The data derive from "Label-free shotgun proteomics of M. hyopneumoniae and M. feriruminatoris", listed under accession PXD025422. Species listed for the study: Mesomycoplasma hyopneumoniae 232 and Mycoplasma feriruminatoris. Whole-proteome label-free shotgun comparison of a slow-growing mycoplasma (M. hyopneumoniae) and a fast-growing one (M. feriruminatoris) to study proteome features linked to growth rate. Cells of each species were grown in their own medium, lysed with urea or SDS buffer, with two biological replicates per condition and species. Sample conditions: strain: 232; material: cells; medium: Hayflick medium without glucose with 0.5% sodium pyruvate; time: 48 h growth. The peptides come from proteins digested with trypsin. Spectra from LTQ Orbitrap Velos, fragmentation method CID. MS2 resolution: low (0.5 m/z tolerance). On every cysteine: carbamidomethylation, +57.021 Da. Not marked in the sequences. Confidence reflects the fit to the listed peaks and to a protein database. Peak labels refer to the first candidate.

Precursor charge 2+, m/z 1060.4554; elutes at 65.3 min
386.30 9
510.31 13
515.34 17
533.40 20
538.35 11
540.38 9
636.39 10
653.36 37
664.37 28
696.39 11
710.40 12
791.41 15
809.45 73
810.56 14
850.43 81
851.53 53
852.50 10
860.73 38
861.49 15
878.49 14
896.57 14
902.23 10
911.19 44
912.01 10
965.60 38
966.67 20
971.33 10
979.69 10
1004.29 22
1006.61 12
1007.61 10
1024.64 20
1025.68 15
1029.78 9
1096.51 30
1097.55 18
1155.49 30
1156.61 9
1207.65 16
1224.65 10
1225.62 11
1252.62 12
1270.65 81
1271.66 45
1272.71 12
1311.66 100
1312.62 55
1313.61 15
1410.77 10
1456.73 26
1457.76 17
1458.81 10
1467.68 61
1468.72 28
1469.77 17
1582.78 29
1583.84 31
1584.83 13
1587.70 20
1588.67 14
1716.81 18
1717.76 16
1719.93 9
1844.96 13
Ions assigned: 533.40 is y4, 664.37 is y5 +M, 850.43 is y6 +W, 965.60 is y7 +D, 1096.51 is y8 +M, 1224.65 is y9 +Q, 1311.66 is y10 +S, 1410.77 is y11 +V, 1467.68 is y12 +G, 1582.78 is y13 +D, 1719.93 is y14 +H, 860.73 is y14(2+), 911.19 is y15(2+) +T, 538.35 is b5, 653.36 is b6 +D, 710.40 is b7 +G, 809.45 is b8 +V, 896.57 is b9 +S, 1024.64 is b10 +Q, 1155.49 is b11 +M, 1270.65 is b12 +D, 1456.73 is b13 +W, 1587.70 is b14 +M, 1716.81 is b15 +E, 1844.96 is b16 +Q, 386.30 is y3-H2O, 515.34 is y4-H2O, 791.41 is b8-H2O, 878.49 is b9-H2O, 1006.61 is b10-H2O, 1252.62 is b12-H2O, 510.31 is a5, 810.56 is b8 iso1, 851.53 is y6 iso1, 966.67 is y7 iso1, 1007.61 is b10-H2O iso1, 1025.68 is b10 iso1, 1097.55 is y8 iso1, 1156.61 is b11 iso1, 1271.66 is b12 iso1, 1312.62 is y10 iso1, 1457.76 is b13 iso1, 1468.72 is y12 iso1, 1583.84 is y13 iso1, 1588.67 is b14 iso1, 1717.76 is b15 iso1
Best match: IGETHDGVSQMDWMEQEK [0.99]
PTMs: none; Molecular formula: C88H134N24O33S2; Calculated monoisotopic mass: 2118.8987 Da; Matched intensity: 85%; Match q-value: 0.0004; Protein: Elongation factor G (fusA, Q601W8); Location: 40-57; Taxon: Mesomycoplasma hyopneumoniae; Measured neutral mass: 2118.896 Da; Residues the ladder does not order: I1-E3, E17-K18